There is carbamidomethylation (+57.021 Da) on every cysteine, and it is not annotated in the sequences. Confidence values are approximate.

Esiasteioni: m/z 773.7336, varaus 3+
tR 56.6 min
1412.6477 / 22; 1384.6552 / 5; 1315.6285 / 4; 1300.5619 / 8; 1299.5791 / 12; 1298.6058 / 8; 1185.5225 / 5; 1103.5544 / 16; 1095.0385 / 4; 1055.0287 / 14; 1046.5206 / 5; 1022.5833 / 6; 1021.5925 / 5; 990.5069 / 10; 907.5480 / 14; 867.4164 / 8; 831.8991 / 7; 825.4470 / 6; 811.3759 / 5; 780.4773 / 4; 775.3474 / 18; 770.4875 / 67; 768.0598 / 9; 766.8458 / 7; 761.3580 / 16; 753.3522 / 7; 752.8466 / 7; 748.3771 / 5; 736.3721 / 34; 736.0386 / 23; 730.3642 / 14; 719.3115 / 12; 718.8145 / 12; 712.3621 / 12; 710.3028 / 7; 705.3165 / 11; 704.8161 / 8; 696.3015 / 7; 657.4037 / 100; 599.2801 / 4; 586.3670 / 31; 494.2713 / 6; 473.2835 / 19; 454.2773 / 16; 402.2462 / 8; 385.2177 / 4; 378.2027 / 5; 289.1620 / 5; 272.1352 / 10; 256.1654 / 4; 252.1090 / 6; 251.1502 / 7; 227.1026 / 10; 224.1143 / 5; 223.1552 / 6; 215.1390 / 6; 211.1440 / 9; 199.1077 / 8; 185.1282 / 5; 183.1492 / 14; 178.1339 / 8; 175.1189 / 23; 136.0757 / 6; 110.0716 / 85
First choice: LPESERLPCSENHLALALNR (99%)
PTMs: only the fixed ones
Mass error: -0.5 ppm
Bond coverage: 14 of 19
Organism: Equus caballus
Order taken from the database: S4-R6, P8-E11
Peak assignments:
110.0716	immonium H
175.1189	y1
183.1492	a2
185.1282	internal LA
199.1077	internal PE-CO
211.1440	b2
223.1552	internal HL-CO
224.1143	internal NH-CO
227.1026	internal PE
251.1502	internal HL
252.1090	internal NH
256.1654	internal ALA
272.1352	y2-NH3
289.1620	y2
385.2177	y3-NH3
402.2462	y3
454.2773	y8^2
473.2835	y4
586.3670	y5
599.2801	internal PESER
657.4037	y6
712.3621	b6
736.0386	y19^3
736.3721	y19^3+i
766.8458	b13-NH3^2
768.0598	precursor-NH3^3
770.4875	y7
825.4470	b7
831.8991	b14^2
867.4164	b15^2
907.5480	y8
990.5069	y17^2
1021.5925	y9
1046.5206	y18-NH3^2
1055.0287	y18^2
1095.0385	y19-NH3^2
1103.5544	y19^2
1298.6058	b11
1384.6552	a12
1412.6477	b12

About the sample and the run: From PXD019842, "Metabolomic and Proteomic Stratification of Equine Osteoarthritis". Biological source: Equus caballus. Conditions of this sample: material: synovial fluid; extract: ProteoMiner depleted. Protease: trypsin. What were the spectra measured on? Q Exactive.